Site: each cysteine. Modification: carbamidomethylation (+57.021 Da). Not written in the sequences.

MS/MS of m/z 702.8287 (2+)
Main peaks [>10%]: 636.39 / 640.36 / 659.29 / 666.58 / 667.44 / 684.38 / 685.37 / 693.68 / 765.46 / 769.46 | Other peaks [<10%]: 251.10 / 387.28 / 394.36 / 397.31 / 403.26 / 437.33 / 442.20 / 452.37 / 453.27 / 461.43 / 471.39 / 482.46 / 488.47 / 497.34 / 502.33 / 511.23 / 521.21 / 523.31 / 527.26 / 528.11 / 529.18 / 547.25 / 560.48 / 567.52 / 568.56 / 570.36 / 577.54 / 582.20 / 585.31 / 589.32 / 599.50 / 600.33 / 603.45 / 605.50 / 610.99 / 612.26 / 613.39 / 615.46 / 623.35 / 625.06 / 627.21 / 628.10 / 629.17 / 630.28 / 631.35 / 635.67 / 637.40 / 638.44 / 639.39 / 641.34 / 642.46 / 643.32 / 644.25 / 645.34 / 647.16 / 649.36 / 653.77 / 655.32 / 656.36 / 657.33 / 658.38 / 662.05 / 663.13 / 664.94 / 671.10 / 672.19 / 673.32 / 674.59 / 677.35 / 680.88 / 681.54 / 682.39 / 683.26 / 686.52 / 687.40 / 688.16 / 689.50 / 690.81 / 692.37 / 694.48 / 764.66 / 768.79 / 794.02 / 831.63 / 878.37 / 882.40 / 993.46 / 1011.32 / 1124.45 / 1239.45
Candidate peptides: {"ENPADLELELDF": "secure"}
Mods: none | Molecular formula: C62H93N13O24 | Calculated monoisotopic mass: 1403.6456 Da | Mass error: -2.0 ppm | Explained intensity: 20% | Bond coverage: 7 of 11 | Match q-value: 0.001 | Measured neutral mass: 1403.643 Da | Order not fixed by the main ion series: E1-D5
Ion assignments:
523.31	y4
636.39	y5
765.46	y6
878.37	y7
527.26	b5
640.36	b6
769.46	b7
882.40	b8
1011.32	b9
1124.45	b10
1239.45	b11
693.68	p-H2O++
637.40	y5 iso1
641.34	b6 iso1

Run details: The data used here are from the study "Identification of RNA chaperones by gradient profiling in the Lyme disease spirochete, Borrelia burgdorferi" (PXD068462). The sample was obtained from Borreliella burgdorferi. Cell lysate separated on 10-40% glycerol gradient into 20 fractions; filter-aided SDS/urea digestion with trypsin, C18 desalting; nanoAcquity BEH C18 nanoLC, LTQ Orbitrap Velos, top-10 data-dependent CID, label-free. Proteolysis was carried out with trypsin. The instrument in this experiment was LTQ Orbitrap Velos; ions were fragmented by CID. Fragment masses are of low resolution, good to about 0.5 m/z.